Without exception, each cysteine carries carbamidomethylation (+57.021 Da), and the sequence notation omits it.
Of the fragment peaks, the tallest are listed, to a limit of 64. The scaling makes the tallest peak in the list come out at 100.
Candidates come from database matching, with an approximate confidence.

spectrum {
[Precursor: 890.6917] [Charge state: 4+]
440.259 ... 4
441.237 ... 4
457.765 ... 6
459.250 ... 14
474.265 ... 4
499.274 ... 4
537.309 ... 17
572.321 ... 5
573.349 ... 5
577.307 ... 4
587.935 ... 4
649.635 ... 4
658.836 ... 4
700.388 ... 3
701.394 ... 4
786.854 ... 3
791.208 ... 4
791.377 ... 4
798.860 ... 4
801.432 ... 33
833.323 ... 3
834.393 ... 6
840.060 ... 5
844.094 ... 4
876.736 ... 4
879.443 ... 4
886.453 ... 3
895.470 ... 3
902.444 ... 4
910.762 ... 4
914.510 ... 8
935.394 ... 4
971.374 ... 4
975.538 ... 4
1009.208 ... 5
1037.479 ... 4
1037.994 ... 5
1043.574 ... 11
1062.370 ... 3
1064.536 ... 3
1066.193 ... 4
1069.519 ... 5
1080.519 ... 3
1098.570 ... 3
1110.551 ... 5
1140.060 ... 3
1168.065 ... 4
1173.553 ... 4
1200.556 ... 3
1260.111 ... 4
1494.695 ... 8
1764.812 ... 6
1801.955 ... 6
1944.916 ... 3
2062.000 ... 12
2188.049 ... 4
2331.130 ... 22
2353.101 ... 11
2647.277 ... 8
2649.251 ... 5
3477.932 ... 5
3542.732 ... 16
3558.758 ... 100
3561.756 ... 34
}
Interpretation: HLNRPTLDDSSEEEHAIEITTQEITQLFHR
Confidence: 0.90
Other candidates: n/a
Modified residues: none
Intensity explained: 22%
Bond coverage: 10 of 29
Taxon: Homo sapiens
Observed mass: 3558.738 Da
Order taken from the database: H1-D8, D9-E13, E14-I17, I19-Q22, F28-R30
What each peak is: y6 801.432; y3 459.250; y8 1043.574; b13 1494.695; y7 914.510; y7 2+ 457.765; y4 572.321; b18 2+ 1037.479; y3-H2O 441.237; b6-H2O 701.394; y9-H2O 2+ 577.307; b8 2+ 474.265; b17 1944.916; y5 700.388

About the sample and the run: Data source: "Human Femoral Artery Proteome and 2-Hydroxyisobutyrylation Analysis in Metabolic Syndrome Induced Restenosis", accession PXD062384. The sample originates from Homo sapiens. Proteins were digested with trypsin. Data acquired on timsTOF Pro. These are deconvoluted peaks, so an ion of higher charge, the precursor included, can appear at its 1+ m/z.